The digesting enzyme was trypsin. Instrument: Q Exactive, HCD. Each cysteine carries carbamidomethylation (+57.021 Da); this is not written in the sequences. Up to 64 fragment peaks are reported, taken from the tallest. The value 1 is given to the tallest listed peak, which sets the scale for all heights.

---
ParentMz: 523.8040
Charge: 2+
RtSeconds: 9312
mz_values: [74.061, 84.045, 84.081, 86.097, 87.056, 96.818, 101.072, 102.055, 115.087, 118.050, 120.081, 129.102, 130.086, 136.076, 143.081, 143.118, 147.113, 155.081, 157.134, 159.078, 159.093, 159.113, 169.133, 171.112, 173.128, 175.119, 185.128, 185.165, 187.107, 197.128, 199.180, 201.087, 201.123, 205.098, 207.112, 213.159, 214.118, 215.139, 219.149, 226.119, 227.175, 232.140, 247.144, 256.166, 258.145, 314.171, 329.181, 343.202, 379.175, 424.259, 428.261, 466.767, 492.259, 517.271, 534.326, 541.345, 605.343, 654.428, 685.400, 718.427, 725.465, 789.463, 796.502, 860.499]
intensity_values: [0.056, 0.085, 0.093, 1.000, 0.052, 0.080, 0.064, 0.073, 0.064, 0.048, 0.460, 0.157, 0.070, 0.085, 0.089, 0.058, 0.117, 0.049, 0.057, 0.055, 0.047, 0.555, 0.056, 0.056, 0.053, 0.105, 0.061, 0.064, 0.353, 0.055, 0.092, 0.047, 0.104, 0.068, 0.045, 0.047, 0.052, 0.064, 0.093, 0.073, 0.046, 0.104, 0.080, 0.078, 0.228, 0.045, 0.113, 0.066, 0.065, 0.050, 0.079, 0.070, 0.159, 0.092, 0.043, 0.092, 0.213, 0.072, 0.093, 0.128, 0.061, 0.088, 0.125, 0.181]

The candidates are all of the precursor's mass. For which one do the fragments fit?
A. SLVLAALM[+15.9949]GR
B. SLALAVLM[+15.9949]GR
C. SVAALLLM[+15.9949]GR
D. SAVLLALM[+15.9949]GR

Candidate C, SVAALLLM[+15.9949]GR.

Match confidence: 0.99
Ions assigned: 175.119 is y1+; 232.140 is y2+; 379.175 is y3+; 492.259 is y4+; 605.343 is y5+; 718.427 is y6+; 789.463 is y7+; 860.499 is y8+; 187.107 is b2+; 258.145 is b3+; 329.181 is b4+; 428.261 is y4-CH4SO+; 541.345 is y5-CH4SO+; 654.428 is y6-CH4SO+; 725.465 is y7-CH4SO+; 796.502 is y8-CH4SO+; 424.259 is b5-H2O+; 159.113 is a2+; 115.087 is int. AA-CO; 143.081 is int. AA; 143.118 is int. VA-CO; 157.134 is int. AL-CO; 171.112 is int. VA; 185.128 is int. AL; 199.180 is int. LL-CO; 227.175 is int. LL; 256.166 is int. AAL; 86.097 is Imm-L/I